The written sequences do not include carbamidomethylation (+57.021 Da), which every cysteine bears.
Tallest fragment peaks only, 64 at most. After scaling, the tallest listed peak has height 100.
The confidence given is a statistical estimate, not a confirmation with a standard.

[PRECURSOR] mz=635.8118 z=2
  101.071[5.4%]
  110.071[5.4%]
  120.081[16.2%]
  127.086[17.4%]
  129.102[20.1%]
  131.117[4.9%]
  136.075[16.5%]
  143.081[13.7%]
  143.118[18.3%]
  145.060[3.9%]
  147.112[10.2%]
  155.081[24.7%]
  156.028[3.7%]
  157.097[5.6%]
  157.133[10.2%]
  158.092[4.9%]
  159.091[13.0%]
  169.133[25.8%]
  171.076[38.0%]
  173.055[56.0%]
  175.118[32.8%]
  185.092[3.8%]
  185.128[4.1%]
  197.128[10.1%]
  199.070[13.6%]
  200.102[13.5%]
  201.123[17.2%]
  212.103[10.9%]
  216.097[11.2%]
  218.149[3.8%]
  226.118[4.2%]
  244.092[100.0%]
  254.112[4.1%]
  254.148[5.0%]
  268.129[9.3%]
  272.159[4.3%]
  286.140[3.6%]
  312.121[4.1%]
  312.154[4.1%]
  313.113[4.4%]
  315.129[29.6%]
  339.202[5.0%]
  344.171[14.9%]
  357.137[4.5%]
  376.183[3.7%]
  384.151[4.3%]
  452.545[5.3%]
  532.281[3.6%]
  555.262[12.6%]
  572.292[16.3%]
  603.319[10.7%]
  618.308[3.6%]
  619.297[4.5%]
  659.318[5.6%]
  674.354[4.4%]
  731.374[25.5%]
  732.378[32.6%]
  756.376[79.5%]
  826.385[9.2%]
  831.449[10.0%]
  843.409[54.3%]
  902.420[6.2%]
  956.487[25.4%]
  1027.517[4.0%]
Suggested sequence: DGAALSPSPNWR (confidence 0.99)
Mods: none
Elemental formula: C55H83N17O18
Bond coverage: 8 of 11
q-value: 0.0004
Organism: Homo sapiens
Annotated peaks: 175.118 [y1], 572.292 [y4], 659.318 [y5], 756.376 [y6], 843.409 [y7], 956.487 [y8], 173.055 [b2], 244.092 [b3], 315.129 [b4], 158.092 [y1-NH3], 344.171 [y2-NH3], 555.262 [y4-NH3], 826.385 [y7-NH3], 145.060 [a2], 216.097 [a3], 143.081 [internal AA], 157.097 [internal SP-CO], 157.133 [internal AL-CO], 185.092 [internal SP], 185.128 [internal AL], 200.102 [internal GAA], 201.123 [internal LS], 212.103 [internal PN], 254.148 [internal ALS-H2O], 272.159 [internal ALS], 159.091 [imm W]

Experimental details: The biological material was derived from Homo sapiens. Sample conditions: material: normal palmar fascia explant tissue; clinical group: normal (carpal tunnel surgery control). Digestion enzyme: trypsin. MS instrument: Q Exactive.